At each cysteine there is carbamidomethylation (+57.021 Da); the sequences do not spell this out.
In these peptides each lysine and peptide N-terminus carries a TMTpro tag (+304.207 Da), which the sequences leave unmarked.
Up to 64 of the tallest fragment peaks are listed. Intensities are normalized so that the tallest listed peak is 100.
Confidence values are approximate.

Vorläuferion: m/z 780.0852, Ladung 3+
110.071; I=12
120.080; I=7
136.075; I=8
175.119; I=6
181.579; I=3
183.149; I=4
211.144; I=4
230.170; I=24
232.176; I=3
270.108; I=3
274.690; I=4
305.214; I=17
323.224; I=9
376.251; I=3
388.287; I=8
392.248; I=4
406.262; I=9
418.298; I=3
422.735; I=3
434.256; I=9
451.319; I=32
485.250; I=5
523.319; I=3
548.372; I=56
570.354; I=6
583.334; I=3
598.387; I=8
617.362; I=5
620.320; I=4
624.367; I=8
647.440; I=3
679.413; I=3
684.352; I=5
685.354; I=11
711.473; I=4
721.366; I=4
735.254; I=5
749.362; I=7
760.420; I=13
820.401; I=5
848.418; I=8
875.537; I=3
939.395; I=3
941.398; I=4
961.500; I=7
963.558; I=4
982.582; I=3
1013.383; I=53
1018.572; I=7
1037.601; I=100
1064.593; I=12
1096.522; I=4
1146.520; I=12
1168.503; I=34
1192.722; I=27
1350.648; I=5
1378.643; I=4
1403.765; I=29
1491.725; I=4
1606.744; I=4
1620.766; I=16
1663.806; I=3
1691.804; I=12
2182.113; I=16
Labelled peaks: 451.319 (y1), 548.372 (y2), 274.690 (y2^2), 647.440 (y3), 434.256 (b1), 620.320 (b3), 749.362 (b4), 820.401 (b5), 1168.503 (b9), 1378.643 (b11), 1491.725 (b12), 1620.766 (b13), 1691.804 (b14), 406.262 (a1), 721.366 (a4), 1350.648 (a11), 1663.806 (a14), 305.214 (whole tag)
Interpretation: EGEEAGPGDPLLEAVPK + a sodium ion in place of a proton (+21.982 Da) (site open)
Estimated probability: 90%
Protein match: Hsp90 co-chaperone Cdc37 (Cdc37, Q61081)
Location: 354-370
Protein's organism: Mus musculus

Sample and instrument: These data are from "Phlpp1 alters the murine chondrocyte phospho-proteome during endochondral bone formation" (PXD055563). Sample: Mus musculus. Conditions of this sample: material: chondrocytes; extract: total protein (unenriched); fraction: 01. Enzymatic digestion was performed using trypsin. Spectra from Orbitrap Fusion Lumos.